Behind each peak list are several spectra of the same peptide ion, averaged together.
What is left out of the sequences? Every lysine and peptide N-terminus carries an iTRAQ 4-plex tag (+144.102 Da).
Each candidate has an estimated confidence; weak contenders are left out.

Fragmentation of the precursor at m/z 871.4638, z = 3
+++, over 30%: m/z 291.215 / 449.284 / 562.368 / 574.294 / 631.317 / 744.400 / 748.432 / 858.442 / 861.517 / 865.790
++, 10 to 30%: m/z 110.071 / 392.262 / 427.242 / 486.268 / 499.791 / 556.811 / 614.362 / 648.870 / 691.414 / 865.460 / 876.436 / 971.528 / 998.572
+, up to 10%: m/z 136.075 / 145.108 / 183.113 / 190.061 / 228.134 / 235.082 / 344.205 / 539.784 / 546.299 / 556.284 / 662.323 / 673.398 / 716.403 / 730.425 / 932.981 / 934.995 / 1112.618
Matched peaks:
291.215: y1 +K
392.262: y2 +T
449.284: y3 +G
562.368: y4 +I
691.414: y5 +E
748.432: y6 +G
861.517: y7 +L
998.572: y8 +H
499.791: y8²⁺
1112.618: y9 +N
556.811: y9²⁺
648.870: y11²⁺ +AL
934.995: y16²⁺
344.205: b2 +AQ
574.294: b4 +TE
631.317: b5 +G
744.400: b6 +I
858.442: b7 +N
971.528: b8 +I
876.436: b15²⁺
932.981: b16²⁺ +L
673.398: y5-H2O
730.425: y6-H2O
427.242: b3-H2O
556.284: b4-H2O
546.299: a4
716.403: a6
865.460: precursor-H2O³⁺
865.790: precursor-NH3³⁺
228.134: internal IN
110.071: immonium H
145.108: tag ion
Proposed sequence: AQTEGINISEEALNHLGEIGTK
Match probability: 0.99
Calculated mass: 2611.3697 Da; Intensity explained: 91%; Backbone bonds with an ion: 16 of 21

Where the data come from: Origin (species): Plasmodium falciparum. MS2 fragmentation method: HCD.